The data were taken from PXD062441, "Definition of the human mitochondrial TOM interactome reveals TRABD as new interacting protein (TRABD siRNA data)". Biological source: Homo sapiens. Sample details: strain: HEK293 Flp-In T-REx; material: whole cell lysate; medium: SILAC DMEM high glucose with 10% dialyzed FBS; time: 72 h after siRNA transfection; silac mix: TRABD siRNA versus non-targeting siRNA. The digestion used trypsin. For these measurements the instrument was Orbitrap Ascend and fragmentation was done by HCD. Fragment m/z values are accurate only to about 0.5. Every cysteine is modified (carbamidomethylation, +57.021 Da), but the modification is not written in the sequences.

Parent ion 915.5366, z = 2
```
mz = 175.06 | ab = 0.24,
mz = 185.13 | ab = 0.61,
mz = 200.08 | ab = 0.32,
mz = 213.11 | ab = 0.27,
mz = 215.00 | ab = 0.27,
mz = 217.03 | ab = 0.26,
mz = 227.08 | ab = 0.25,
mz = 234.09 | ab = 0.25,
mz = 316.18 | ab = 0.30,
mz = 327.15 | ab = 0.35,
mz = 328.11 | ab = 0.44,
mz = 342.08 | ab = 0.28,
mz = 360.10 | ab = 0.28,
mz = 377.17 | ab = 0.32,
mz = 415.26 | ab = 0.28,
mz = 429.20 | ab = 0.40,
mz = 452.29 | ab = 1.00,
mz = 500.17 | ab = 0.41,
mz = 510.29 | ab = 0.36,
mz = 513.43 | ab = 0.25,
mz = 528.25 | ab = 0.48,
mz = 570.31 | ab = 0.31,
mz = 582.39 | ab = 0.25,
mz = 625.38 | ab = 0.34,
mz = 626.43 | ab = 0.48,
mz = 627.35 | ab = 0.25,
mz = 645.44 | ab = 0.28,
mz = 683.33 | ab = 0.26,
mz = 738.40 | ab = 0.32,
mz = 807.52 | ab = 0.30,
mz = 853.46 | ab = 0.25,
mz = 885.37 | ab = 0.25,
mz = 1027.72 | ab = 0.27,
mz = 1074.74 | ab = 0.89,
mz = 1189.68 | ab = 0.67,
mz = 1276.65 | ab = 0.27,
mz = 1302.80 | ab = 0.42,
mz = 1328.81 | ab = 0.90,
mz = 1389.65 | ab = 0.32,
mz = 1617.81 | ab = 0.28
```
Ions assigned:
452.29,y4
807.52,y7
1074.74,y10
1189.68,y11
1302.80,y12
1617.81,y15
213.11,b2
415.26,b4
528.25,b5
853.46,b8
510.29,b5-H2O
738.40,b7-H2O
185.13,a2
Putative IDs:
  LVSDIIDPVALEIPLSK[+8.0142] (confident)
Molecular formula: C78[13C]6H144N16[15N]2O26; Monoisotopic mass: 1829.0641 Da; Mass error: -3.0 ppm; Intensity explained: 41%; Backbone bonds with an ion: 8 of 16; Protein: Telomere-associated protein RIF1 (RIF1, Q5UIP0); Protein positions: 2399-2415; Order not fixed by the main ion series: L1-V2, S3-D4, V9-A10, L11-I13, P14-K17